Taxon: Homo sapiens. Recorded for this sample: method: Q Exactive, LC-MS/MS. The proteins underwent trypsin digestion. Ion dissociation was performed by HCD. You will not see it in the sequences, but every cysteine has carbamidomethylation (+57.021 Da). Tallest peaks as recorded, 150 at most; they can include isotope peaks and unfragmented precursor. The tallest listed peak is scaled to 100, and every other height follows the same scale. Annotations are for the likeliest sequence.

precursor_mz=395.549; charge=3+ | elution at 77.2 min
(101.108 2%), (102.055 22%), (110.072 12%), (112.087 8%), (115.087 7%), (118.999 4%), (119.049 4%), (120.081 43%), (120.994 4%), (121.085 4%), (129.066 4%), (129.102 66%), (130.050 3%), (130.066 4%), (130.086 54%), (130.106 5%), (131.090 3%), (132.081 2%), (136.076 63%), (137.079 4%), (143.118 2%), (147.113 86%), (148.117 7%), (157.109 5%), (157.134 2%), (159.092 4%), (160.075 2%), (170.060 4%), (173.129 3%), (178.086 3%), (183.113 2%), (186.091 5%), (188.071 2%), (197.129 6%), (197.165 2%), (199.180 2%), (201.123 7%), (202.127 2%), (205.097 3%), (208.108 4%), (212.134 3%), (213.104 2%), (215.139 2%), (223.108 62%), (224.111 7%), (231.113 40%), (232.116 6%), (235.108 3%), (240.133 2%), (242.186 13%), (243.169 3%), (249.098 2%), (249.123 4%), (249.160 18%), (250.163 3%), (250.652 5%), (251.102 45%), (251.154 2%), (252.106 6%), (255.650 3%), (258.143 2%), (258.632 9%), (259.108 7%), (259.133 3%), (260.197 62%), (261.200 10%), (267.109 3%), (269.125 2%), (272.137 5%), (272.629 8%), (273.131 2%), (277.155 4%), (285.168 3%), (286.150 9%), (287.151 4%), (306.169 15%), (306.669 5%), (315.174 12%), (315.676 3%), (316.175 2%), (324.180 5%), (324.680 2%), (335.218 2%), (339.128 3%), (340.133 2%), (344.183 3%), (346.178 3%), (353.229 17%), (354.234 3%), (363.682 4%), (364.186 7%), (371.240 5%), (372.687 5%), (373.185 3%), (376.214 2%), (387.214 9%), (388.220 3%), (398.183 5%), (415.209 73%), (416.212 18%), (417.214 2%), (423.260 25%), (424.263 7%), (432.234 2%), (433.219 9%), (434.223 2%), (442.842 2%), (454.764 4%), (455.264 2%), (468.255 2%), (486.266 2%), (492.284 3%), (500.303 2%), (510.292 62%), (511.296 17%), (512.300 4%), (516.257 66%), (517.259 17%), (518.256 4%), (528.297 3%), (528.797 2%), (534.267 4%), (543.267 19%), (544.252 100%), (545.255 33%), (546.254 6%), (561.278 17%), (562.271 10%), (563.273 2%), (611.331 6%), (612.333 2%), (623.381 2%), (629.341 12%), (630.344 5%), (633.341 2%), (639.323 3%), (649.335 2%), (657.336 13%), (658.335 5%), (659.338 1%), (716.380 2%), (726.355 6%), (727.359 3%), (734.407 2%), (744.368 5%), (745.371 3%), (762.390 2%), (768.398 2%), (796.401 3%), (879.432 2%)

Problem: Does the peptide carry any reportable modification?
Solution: No, none to report.

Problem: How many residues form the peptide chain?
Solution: It has 9 residues.

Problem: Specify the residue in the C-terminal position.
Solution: It is lysine (K).

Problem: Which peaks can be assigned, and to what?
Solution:
101.11  imm K
102.06  a1
112.09  imm R-NH3
120.08  imm F
121.09  imm F 13C
129.10  y1-H2O
130.09  y1-NH3
131.09  y1-NH3 13C
136.08  imm Y
137.08  imm Y 13C
147.11  y1
148.12  y1 13C
173.13  int(IS-CO)
183.11  int(IS-H2O)
201.12  int(IS)
202.13  int(IS) 13C
208.11  b3-H2O++
212.13  y3++
223.11  int(SY-CO)
224.11  int(SY-CO) 13C
242.19  y2-H2O
243.17  y2-NH3
249.12  a2
249.16  int(YL-CO)
250.16  int(YL-CO) 13C
251.10  int(SY)
252.11  int(SY) 13C
255.65  y4++
259.11  b2-H2O
260.20  y2
261.20  y2 13C
272.63  b4-H2O++
273.13  b4-H2O++ 13C
277.16  int(YL)
286.15  int(RE)
346.18  int(ISY-H2O)
364.19  int(ISY)
372.69  b6-H2O++
373.19  b6-H2O++ 13C
415.21  b3-H2O
416.21  b3-H2O 13C
417.21  b3-H2O 13C2
423.26  y3
424.26  y3 13C
433.22  b3
434.22  b3 13C
454.76  y7++
455.26  y7++ 13C
486.27  int(REIS)
492.28  y4-H2O
510.29  y4
511.30  y4 13C
512.30  y4 13C2
528.30  y8++
528.80  y8++ 13C
544.25  b4-H2O
545.26  b4-H2O 13C
546.25  b4-H2O 13C2
623.38  y5
657.34  b5-H2O
658.34  b5-H2O 13C
659.34  b5-H2O 13C2
734.41  y6-H2O
744.37  b6-H2O
745.37  b6-H2O 13C

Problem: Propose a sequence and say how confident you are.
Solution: EFREISYLK
Match probability: 99%
Other candidates: none

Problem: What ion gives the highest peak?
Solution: m/z 544.252, ion b4-H2O, the first 4 residues (EFRE), charge 1+ after loss of water.

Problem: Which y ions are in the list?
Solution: y1, y2, y3, y4, y5, y7 and y8.

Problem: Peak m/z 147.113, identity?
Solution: The annotation at m/z 147.113 is y1, which stands for the last residue (K), charge 1+.

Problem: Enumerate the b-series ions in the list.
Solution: b3.